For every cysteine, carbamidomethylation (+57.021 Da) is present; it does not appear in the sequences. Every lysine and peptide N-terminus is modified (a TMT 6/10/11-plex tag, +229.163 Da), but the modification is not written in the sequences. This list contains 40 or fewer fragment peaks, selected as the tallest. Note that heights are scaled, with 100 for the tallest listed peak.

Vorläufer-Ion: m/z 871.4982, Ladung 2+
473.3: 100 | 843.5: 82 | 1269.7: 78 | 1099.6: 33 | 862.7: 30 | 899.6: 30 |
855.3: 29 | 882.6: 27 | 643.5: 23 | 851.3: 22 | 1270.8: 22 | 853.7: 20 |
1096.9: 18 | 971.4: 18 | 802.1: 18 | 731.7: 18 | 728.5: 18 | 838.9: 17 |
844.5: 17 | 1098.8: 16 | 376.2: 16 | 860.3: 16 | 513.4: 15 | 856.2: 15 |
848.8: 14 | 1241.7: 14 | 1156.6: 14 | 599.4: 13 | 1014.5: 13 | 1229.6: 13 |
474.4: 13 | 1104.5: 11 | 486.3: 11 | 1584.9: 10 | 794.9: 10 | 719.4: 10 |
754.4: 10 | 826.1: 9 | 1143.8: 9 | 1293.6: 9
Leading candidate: QQIEDQQGLPK
How sure: confident, 99%
Chemical formula: C70[13C]8H130N18[15N]2O24
Calculated mass: 1740.9776 Da
Error: +2.4 ppm
Explained intensity: 67%
Bond coverage: 9 of 10
Stretches of unproven order: Q1-Q2
Explained peaks: 376.2 -> y1, 473.3 -> y2, 474.4 -> y2 13C, 486.3 -> b2, 599.4 -> b3, 643.5 -> y4, 728.5 -> b4, 754.4 -> y5-NH3, 843.5 -> b5, 844.5 -> b5 13C, 862.7 -> prec-H2O 2+, 882.6 -> y6-NH3, 899.6 -> y6, 971.4 -> b6, 1014.5 -> y7, 1099.6 -> b7, 1143.8 -> y8, 1156.6 -> b8, 1241.7 -> a9, 1269.7 -> b9, 1270.8 -> b9 13C

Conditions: This sample is of Homo sapiens origin. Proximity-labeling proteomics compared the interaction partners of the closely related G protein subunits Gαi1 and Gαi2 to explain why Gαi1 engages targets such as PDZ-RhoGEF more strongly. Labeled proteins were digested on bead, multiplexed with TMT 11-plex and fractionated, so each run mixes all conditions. Peptides were produced with trypsin as the protease. Data were collected with CID fragmentation on Orbitrap Fusion. Low-resolution MS/MS; allow 0.5 m/z on fragment masses.